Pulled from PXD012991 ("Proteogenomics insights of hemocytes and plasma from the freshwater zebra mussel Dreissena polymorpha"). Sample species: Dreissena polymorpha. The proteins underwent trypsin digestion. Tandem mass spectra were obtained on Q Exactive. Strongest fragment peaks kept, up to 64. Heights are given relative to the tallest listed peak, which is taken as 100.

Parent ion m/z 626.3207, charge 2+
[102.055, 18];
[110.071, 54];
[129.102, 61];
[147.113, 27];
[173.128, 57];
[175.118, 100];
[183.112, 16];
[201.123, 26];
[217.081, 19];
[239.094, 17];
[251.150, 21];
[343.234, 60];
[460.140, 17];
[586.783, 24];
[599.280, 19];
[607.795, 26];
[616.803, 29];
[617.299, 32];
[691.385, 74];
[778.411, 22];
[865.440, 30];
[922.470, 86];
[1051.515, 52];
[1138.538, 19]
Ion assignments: 147.113 [y1], 343.234 [y3], 691.385 [y6], 778.411 [y7], 865.440 [y8], 922.470 [y9], 1051.515 [y10], 1138.538 [y11], 201.123 [b2], 129.102 [y1-18], 183.112 [b2-18], 173.128 [a2], 217.081 [internal SE], 102.055 [imm E], 110.071 [imm H]
Best candidate: LSEGSSPNHPVK
Estimated confidence: 0.99
Runners-up: none in contention
Formula: C53H86N16O19
Calculated mass: 1250.6255 Da
Mass error: +1.1 ppm
Matched intensity: 68%
Bonds covered: 8 of 11
Protein: 6-phosphogluconate dehydrogenase NADP-binding domain-containing protein (DPMN_111178, A0A9D4KED9)
Position in protein: 21-32
Species: Dreissena polymorpha
Neutral mass: 1250.627 Da